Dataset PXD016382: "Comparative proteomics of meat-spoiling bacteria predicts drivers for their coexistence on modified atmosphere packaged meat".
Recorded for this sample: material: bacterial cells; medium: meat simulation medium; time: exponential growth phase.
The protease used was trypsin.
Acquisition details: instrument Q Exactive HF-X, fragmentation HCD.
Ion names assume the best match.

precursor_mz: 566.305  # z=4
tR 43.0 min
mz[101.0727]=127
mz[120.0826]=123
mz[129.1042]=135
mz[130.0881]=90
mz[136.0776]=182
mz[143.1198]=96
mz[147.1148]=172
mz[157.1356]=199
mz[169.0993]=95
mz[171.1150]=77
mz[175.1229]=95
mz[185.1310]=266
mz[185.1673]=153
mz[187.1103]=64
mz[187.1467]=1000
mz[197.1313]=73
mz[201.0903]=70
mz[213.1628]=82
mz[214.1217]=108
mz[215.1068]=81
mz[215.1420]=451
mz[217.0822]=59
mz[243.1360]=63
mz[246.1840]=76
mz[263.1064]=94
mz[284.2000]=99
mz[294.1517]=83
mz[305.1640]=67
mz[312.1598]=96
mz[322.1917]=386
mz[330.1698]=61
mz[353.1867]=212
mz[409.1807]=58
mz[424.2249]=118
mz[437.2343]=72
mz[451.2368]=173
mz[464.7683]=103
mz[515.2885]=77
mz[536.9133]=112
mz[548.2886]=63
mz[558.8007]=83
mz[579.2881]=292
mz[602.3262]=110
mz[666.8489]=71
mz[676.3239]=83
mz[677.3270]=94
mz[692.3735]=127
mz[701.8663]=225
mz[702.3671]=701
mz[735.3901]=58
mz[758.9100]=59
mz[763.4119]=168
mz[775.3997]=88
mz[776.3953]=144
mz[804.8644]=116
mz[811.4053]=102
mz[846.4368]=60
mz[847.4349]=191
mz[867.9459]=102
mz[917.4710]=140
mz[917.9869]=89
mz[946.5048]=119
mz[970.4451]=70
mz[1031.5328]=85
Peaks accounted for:
101.0727 imm(Q)
129.1042 y1-H2O
130.0881 y1-NH3
147.1148 y1
187.1103 a2
215.1068 b2
811.4053 y14^2
867.9459 y15^2
917.4710 y16^2
1031.5328 y9
Proposed peptides:
1. VDTIVISTQHHPDTEISELK (confidence 90%)
Mods: none; Monoisotopic mass: 2261.1539 Da; Share of listed intensity explained: 12%; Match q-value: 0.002; Protein: S-adenosylmethionine synthase (metK, A0AAW9K2M7); Residues: 192-211; Measured neutral mass: 2261.191 Da; Order not fixed by the main ion series: V1-D2, T3-I4, S7-H11, P12-L19